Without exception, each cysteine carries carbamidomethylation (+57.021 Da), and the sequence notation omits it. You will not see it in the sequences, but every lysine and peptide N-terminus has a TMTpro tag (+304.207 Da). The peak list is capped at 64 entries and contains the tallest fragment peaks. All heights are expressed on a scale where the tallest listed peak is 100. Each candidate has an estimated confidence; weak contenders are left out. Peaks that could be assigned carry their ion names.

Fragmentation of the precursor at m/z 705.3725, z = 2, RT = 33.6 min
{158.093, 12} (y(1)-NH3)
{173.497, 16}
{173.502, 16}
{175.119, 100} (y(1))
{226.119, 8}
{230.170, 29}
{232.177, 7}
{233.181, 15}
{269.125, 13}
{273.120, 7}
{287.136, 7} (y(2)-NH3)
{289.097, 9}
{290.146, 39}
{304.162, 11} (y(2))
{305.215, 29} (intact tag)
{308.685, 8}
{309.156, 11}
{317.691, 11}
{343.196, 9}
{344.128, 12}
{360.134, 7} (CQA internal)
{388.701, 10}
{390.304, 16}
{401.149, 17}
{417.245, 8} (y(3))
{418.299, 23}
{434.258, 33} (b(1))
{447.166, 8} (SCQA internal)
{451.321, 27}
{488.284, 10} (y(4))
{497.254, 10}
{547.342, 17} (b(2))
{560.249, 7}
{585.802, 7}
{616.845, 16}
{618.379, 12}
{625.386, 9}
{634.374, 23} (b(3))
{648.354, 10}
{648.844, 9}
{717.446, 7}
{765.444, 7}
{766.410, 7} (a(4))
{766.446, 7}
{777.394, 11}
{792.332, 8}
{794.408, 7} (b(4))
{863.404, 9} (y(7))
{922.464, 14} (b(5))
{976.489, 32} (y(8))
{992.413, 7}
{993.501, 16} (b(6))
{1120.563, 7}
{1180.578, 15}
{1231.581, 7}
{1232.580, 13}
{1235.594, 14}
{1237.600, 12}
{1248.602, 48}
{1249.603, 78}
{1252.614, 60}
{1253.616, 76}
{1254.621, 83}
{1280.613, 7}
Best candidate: ELSCQALER, probability 99%
Modifications: only the fixed ones | Formula: C52[13C]7H101N15[15N]2O20S | Precursor error: -0.0 ppm | Backbone bonds with an ion: 8 of 8 | Species: Rattus norvegicus

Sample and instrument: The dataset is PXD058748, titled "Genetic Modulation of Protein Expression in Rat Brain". Species sampled: Rattus norvegicus. Conditions of this sample: material: whole brain. Digestion was done with trypsin. Setup: Orbitrap Fusion, HCD.